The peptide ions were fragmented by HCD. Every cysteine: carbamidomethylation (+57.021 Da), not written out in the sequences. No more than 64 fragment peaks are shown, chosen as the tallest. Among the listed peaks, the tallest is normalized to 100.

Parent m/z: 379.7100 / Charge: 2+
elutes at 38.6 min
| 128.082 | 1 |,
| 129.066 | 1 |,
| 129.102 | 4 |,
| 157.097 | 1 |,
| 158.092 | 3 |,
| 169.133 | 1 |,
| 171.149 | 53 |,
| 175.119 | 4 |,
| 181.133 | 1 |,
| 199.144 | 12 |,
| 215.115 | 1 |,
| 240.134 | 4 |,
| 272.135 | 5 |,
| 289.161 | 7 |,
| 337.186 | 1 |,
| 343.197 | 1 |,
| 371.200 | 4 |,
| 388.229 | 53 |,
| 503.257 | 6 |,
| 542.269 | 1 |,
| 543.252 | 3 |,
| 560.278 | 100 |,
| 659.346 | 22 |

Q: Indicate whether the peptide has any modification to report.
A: No modification to report.

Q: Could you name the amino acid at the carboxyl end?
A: It is arginine (R).

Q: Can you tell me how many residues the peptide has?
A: Its length is 8 residues.

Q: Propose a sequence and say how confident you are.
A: VVGDVGGR 99%

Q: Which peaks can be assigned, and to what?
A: 129.102 -> VG-CO internal, 157.097 -> VG internal, 158.092 -> y1-NH3, 171.149 -> a2, 175.119 -> y1, 181.133 -> b2-H2O, 199.144 -> b2, 215.115 -> y2-NH3, 272.135 -> y3-NH3, 289.161 -> y3, 388.229 -> y4, 503.257 -> y5, 542.269 -> y6-H2O, 543.252 -> y6-NH3, 560.278 -> y6, 659.346 -> y7

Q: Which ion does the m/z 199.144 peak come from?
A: You are looking at b2 at m/z 199.144, which corresponds to the first 2 residues (VV), charge 1+.

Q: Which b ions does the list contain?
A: b2.

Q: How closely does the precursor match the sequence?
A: Against the calculated m/z of 379.7114, the error is -3.7 ppm.